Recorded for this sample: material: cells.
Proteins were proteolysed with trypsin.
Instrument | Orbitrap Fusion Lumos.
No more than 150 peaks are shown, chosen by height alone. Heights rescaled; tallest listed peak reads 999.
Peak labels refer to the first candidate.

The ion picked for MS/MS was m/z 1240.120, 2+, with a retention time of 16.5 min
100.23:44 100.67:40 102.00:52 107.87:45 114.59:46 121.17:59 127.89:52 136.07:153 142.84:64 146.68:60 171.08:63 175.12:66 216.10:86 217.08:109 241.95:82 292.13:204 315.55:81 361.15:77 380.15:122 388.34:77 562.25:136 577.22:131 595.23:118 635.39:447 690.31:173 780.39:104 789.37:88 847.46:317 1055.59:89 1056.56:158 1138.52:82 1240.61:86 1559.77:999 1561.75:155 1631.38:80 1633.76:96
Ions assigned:
mz,ion
136.07,imm Y
175.12,y1
216.10,internal QS
217.08,b2
292.13,internal YQ
380.15,b3
577.22,b5-H2O
595.23,b5
635.39,y5
690.31,b6-H2O
780.39,y13^2
789.37,b7-H2O
847.46,y7
1559.77,y13
Top hit: SEYQSIVLPFMEAHPDLFSLR
How sure: fairly high
PTMs: none
Calculated monoisotopic mass: 2478.2253 Da
Share of listed intensity explained: 64%
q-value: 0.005